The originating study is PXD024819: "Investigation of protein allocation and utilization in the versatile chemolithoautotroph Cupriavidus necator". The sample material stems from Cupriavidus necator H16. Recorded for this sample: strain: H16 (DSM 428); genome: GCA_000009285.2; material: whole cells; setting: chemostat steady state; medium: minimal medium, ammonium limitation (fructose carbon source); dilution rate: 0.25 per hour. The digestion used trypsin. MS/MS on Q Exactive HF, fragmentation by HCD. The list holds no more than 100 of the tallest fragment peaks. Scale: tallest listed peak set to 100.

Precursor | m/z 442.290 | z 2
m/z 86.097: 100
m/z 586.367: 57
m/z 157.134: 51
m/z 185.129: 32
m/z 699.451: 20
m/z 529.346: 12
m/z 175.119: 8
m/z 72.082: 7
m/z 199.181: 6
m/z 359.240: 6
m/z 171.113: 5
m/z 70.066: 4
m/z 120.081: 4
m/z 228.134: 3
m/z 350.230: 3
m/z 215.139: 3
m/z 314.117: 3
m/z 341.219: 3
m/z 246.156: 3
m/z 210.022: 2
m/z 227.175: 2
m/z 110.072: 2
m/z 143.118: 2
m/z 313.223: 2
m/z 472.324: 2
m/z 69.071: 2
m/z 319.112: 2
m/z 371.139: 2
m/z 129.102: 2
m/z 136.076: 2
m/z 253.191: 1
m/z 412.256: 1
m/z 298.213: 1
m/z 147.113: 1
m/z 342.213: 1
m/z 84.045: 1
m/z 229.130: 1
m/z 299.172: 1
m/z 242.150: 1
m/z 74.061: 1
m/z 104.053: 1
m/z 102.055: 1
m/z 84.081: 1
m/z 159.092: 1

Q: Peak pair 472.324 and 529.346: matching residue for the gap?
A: A difference of 57.022 is observed; it matches glycine (G), residue mass 57.021.

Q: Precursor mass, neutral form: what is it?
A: 882.565 Da. Working: subtract the proton mass 1.00728 from the m/z, then multiply by 2.

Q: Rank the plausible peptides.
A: ALGLGALLR, probability 0.85; ALGLGLALR, probability 0.10
The order of two neighbouring residues is in doubt.

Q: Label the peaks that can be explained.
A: L/I immonium 86.097; int(LG-CO) 143.118; a2 157.134; int(LG) 171.113; y1 175.119; b2 185.129; int(LL-CO) 199.181; int(LL) 227.175; int(GLG) 228.134; b3 242.150; int(ALL) 298.213; int(GLGA) 299.172; int(LGLG) 341.219; y7^2 350.230; b5 412.256; y4 472.324; y5 529.346; y7 699.451